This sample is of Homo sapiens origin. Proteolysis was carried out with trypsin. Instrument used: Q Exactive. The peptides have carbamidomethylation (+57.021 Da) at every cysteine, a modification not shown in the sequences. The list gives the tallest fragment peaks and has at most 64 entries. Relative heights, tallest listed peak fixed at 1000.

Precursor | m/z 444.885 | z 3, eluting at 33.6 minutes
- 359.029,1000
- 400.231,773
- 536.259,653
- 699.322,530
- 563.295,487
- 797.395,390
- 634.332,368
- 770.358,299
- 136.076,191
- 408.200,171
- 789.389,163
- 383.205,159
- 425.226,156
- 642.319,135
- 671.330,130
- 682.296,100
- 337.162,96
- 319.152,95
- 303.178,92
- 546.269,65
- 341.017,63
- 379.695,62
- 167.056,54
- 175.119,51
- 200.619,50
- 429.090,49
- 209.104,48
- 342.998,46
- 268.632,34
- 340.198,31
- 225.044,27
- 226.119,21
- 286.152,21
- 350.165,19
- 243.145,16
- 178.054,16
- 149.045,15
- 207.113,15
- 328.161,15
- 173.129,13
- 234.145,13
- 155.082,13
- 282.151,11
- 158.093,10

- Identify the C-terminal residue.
  That is arginine (R).

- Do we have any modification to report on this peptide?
  Nope.

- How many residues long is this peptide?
  It has 12 residues.

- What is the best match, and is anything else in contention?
  * HAQAQYAYPGAR (99%)

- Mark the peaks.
  400.231 y(4)+
536.259 b(5)+
699.322 b(6)+
563.295 y(5)+
797.395 y(7)+
634.332 y(6)+
770.358 b(7)+
136.076 Y immonium
408.200 b(4)+
383.205 y(4)-NH3+
671.330 a(6)+
682.296 b(6)-NH3+
337.162 b(3)+
319.152 b(3)-H2O+
303.178 y(3)+
546.269 y(5)-NH3+
175.119 y(1)+
200.619 y(4)++
209.104 b(2)+
268.632 b(5)++
226.119 PGA internal
286.152 y(3)-NH3+
350.165 b(6)++
328.161 QAQ internal
155.082 PG internal
282.151 y(5)++
158.093 y(1)-NH3+